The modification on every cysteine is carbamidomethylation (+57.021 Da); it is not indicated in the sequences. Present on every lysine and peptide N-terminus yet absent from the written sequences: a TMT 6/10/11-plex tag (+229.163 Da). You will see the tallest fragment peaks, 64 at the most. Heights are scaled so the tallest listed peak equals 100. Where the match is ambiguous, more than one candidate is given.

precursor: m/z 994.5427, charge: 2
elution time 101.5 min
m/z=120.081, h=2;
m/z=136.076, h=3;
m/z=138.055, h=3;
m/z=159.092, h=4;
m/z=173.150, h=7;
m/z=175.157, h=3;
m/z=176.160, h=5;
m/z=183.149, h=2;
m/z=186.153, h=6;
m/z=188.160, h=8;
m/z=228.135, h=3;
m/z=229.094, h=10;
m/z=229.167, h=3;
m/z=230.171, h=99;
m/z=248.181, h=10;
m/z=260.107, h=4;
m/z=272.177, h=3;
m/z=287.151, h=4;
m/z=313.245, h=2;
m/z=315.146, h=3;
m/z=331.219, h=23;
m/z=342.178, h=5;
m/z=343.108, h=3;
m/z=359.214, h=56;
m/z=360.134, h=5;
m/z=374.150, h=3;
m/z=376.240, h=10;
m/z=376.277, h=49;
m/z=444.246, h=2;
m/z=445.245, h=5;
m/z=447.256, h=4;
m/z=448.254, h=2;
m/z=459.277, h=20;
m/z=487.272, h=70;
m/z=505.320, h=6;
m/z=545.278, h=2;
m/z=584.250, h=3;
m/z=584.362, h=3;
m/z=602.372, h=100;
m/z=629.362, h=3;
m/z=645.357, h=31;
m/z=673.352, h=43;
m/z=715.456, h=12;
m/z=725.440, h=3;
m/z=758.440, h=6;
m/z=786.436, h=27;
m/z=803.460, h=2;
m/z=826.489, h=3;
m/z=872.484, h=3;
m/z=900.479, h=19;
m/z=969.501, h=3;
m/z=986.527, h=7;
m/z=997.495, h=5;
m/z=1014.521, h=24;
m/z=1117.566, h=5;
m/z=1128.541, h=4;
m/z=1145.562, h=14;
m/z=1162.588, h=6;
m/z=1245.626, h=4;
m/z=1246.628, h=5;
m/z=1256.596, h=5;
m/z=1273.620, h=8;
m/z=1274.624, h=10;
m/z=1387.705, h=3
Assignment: EQWLNNMQIPEK
ID confidence: 0.99
Alternative assignments: none
Modifications: only the fixed ones | Chemical formula: C83[13C]8H144N20[15N]2O25S | Calculated monoisotopic mass: 1987.0603 Da | Mass error: +5.3 ppm | Explained intensity: 87% | Bond coverage: 11 of 11 | From protein: Spectrin beta chain, non-erythrocytic 1 (Sptbn1, Q62261) | Protein positions: 869-880 | Species: Mus musculus | Order taken from the database: none
Annotated peaks: [(376.277, "y1+"), (505.320, "y2+"), (602.372, "y3+"), (715.456, "y4+"), (359.214, "b1+"), (487.272, "b2+"), (673.352, "b3+"), (786.436, "b4+"), (900.479, "b5+"), (1014.521, "b6+"), (1145.562, "b7+"), (1273.620, "b8+"), (584.362, "y3-H2O+"), (826.489, "y5-NH3+"), (997.495, "b6-NH3+"), (1128.541, "b7-NH3+"), (1256.596, "b8-NH3+"), (331.219, "a1+"), (459.277, "a2+"), (645.357, "a3+"), (758.440, "a4+"), (872.484, "a5+"), (986.527, "a6+"), (1117.566, "a7+"), (1245.626, "a8+"), (228.135, "LN internal"), (229.094, "NN internal"), (260.107, "MQ internal"), (287.151, "QW-CO internal"), (315.146, "QW internal"), (342.178, "LNN internal"), (360.134, "NNM internal"), (374.150, "NMQ internal"), (159.092, "Imm-W"), (230.171, "intact tag"), (1246.628, "a8+ isotope"), (1274.624, "b8+ isotope")]

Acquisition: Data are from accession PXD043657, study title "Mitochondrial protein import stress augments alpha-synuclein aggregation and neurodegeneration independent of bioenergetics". Derived from Mus musculus. Sample details: material: spinal cord, Triton X-100 insoluble fraction; extract: 0.5% Triton X-100 insoluble fraction. The peptides result from digestion with trypsin. Spectra were acquired on Orbitrap Fusion Lumos.